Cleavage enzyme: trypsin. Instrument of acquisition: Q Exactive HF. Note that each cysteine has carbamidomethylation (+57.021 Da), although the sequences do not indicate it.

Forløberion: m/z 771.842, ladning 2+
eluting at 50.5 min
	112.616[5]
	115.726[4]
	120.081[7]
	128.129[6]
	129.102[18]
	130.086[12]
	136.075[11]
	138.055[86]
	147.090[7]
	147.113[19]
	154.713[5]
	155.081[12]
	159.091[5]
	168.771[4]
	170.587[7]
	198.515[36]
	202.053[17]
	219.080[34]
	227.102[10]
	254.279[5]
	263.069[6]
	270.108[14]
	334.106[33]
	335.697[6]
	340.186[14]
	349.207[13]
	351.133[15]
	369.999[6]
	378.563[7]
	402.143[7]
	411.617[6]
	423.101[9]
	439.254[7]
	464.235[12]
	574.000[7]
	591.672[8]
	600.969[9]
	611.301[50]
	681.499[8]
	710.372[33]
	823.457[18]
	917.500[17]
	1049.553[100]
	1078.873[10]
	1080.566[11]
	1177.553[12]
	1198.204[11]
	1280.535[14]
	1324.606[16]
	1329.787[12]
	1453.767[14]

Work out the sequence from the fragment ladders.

Precursor at m/z 771.842 and 2+, hence neutral mass 1541.669 Da.

The y ladder begins at 19.018 (water plus a proton) and is read from the C-terminus:
y1 147.113: +128.095 = K
y3 349.207: +202.094 = a gap that may be A + M, or T + T (this step gives no order)
y4 464.235: +115.028 = D
y5 611.301: +147.066 = F
y6 710.372: +99.071 = V
y7 823.457: +113.085 = L/I
y9 1049.553: +226.096 = a gap that may be E + P (this step gives no order)
y11 1324.606: +275.053 = a gap that may be C(+57.02) + D (this step gives no order)
MH+ minus the last y ion: 218.07 = a gap that may be A + M(+15.99), or M + S (this step gives no order)

For the b series, read from the N-terminus and start from a proton (1.007):
b2 219.080: +218.073 = a gap that may be A + M(+15.99), or M + S (this step gives no order)
b3 334.106: +115.026 = D

The complement of y 1049.553 lies 160.02 from b 334.106: C(+57.02)

These singly charged ions give only part of the sequence: {218.073}DC{226.096}LVFD{202.094}K. L stands for leucine or isoleucine, which have the same mass.

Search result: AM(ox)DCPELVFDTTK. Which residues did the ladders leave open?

The gap of 218.073 is AM(ox), calculated 218.073.
The gap of 226.096 is PE, calculated 226.095.
The gap of 202.094 is TT, calculated 202.095.
Its calculated mass is 1541.674 Da, and the precursor gives 1541.669.

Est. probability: 99%
Assignments: F immonium = 120.081 | y1-H2O+ = 129.102 | y1-NH3+ = 130.086 | y1+ = 147.113 | b2-CH4SO+ = 155.081 | b2+ = 219.080 | internal PE = 227.102 | internal M(ox)D = 263.069 | b3-CH4SO+ = 270.108 | b3+ = 334.106 | internal PEL = 340.186 | y3+ = 349.207 | internal M(ox)DC = 423.101 | internal PELV = 439.254 | y4+ = 464.235 | y5+ = 611.301 | y6+ = 710.372 | y7+ = 823.457 | y9+ = 1049.553 | y11+ = 1324.606